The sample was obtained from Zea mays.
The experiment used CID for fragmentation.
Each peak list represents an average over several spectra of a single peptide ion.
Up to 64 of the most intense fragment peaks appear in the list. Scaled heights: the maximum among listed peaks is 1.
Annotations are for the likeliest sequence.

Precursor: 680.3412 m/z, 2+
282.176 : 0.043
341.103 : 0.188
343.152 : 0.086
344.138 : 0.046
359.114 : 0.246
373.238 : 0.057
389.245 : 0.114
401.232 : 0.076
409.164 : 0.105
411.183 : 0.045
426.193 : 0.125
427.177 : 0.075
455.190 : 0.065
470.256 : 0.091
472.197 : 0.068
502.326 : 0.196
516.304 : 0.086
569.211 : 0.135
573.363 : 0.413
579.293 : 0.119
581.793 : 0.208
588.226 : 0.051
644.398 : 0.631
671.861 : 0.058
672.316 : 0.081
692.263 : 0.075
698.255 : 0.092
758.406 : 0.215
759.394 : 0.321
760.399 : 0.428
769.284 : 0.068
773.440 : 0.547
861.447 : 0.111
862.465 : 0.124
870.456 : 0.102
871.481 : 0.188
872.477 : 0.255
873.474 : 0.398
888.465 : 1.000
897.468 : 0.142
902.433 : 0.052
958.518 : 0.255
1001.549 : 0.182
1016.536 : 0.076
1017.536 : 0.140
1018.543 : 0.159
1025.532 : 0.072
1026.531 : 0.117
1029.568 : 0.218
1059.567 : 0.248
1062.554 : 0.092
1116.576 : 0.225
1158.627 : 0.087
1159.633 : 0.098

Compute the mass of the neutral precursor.
1358.668 Da, the result of (m/z minus 1.00728) times 2.

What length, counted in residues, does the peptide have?
Peptide length = 12 residues.

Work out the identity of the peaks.
389.245: y3 +LTR; 502.326: y4 +L; 573.363: y5 +A; 644.398: y6 +A; 773.440: y7 +E; 888.465: y8 +D; 1001.549: y9 +L; 1116.576: y10 +D; 359.114: b3 +END; 472.197: b4 +L; 870.456: y8-H2O; 341.103: b3-H2O; 569.211: b5-H2O; 698.255: b6-H2O; 769.284: b7-H2O; 343.152: NDL internal; 344.138: DLD internal

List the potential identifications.
ENDLDEAALLTR (prob. 0.99)

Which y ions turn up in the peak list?
y3, y4, y5, y6, y7, y8, y9 and y10.

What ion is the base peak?
It is y8 at m/z 888.465: the last 8 residues (DEAALLTR), charge 1+.

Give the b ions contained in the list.
b3 and b4.